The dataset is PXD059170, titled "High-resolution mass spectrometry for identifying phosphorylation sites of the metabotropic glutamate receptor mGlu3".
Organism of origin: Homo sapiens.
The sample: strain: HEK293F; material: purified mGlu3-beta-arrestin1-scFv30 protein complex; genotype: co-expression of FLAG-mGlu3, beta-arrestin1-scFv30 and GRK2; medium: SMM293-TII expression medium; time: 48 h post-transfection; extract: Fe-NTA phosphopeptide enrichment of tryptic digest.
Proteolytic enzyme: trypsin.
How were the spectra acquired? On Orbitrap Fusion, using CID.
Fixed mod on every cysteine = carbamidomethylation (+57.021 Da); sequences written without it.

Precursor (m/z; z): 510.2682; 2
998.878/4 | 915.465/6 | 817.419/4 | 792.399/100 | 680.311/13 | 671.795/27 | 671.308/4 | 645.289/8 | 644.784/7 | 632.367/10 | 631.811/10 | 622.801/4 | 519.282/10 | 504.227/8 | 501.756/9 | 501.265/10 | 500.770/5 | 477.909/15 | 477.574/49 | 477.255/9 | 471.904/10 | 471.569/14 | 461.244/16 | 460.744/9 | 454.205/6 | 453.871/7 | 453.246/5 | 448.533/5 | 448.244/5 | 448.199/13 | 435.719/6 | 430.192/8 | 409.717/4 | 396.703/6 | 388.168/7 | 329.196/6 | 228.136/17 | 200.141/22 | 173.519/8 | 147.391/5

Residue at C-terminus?
Lysine, i.e. K.

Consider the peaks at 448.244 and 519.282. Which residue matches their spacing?
Here the gap is 71.038, a match for alanine (A) with its residue mass of 71.037.

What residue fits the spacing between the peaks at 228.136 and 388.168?
The gap equals 160.032 and corresponds to cysteine (C) with carbamidomethylation, which has a residue mass of 160.031.

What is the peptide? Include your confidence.
NICIATAEK
Confidence: near certain
Runners-up: none

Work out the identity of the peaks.
a2	200.141
b2	228.136
b3	388.168
y7++	396.703
y4	448.244
y8++	453.246
parent-H2O++	501.265
parent-NH3++	501.756
y5	519.282
y6	632.367
y7	792.399